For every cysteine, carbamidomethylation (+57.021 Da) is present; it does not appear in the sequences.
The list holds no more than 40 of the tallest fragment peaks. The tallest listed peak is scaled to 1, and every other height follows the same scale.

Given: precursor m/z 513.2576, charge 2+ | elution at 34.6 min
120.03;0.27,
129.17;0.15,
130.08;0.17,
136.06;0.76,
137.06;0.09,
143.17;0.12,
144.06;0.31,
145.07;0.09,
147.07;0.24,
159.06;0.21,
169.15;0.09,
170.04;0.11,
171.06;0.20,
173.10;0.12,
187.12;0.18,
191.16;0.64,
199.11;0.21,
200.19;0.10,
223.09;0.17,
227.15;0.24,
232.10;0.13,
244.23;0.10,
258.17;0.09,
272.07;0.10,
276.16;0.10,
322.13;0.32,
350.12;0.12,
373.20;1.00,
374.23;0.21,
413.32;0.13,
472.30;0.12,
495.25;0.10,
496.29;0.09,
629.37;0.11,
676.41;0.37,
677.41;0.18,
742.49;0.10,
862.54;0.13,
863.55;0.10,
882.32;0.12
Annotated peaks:
120.03	F immonium
129.17	y1-18
130.08	y1-17
147.07	y1
159.06	W immonium
258.17	y2-18
276.16	y2
322.13	a2
350.12	b2
373.20	y3
374.23	y3 iso1
472.30	y4
676.41	y6
677.41	y6 iso1
862.54	y7
Ranked matches:
  YWGFVPEK (prob. 99%)
PTMs: none
Calculated mass: 1024.5018 Da
Precursor error: -1.1 ppm
Explained intensity: 45%
Cleavages seen: 6 of 7
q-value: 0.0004
From protein: Signal peptidase I (lepB, P57347)

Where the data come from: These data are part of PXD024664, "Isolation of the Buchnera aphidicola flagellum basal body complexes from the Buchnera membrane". Taxon: Buchnera aphidicola str. APS (Acyrthosiphon pisum). Sample conditions: strain: APS (symbiont of Acyrthosiphon pisum); material: Buchnera cells isolated from pea aphids; host: Acyrthosiphon pisum line LSR1, 4th instar. The protease used was trypsin. Data acquired on Orbitrap Fusion. Low-resolution MS/MS; allow 0.5 m/z on fragment masses.